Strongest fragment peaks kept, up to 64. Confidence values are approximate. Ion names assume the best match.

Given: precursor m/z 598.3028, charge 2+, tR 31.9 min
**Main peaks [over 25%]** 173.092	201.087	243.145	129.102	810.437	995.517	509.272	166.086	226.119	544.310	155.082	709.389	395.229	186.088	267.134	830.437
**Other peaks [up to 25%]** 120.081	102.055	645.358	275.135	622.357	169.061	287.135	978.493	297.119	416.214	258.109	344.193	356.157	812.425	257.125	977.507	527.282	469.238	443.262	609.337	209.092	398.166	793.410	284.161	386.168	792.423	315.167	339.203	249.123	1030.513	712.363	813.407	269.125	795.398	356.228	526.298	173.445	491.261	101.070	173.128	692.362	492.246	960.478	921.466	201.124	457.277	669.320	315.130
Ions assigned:
y1: 166.086
y2: 267.134
y3: 395.229
y4: 509.272
y5: 622.357
y6: 709.389
y7: 810.437
y9: 995.517
b2: 201.087
b3: 258.109
b4: 386.168
b10: 1030.513
y2-18: 249.123
y4-18: 491.261
y4-17: 492.246
y6-17: 692.362
y7-18: 792.423
y7-17: 793.410
y8-17: 921.466
y9-18: 977.507
y9-17: 978.493
b7-18: 669.320
a2: 173.092
internal SI-28: 173.128
internal GQ: 186.088
internal SI: 201.124
internal NK: 243.145
internal GQT-18: 269.125
internal GQT: 287.135
internal EGQ-18: 297.119
internal EGQ: 315.130
internal SIN: 315.167
internal NKT: 344.193
internal INK: 356.228
internal TSIN: 416.214
internal SINK: 443.262
internal INKT: 457.277
Q immonium: 101.070
E immonium: 102.055
F immonium: 120.081
Best candidate: AEGQTSINKTF
Assignment confidence: confident, 99%
Modifications: none | Molecular formula: C51H82N14O19 | Calculated monoisotopic mass: 1194.5881 Da | Precursor mass error: +2.5 ppm | Matched intensity: 69% | Bonds covered: 9 of 10 | Taxon: Homo sapiens | Precursor neutral mass: 1194.591 Da

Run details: The sample originates from Homo sapiens. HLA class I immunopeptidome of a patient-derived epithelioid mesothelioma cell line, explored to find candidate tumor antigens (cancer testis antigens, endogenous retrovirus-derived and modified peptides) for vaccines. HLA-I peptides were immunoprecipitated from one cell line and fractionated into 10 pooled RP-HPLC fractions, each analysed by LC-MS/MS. Keep in mind that nobody digested this sample with a protease before measuring it. Data were collected on Orbitrap Fusion.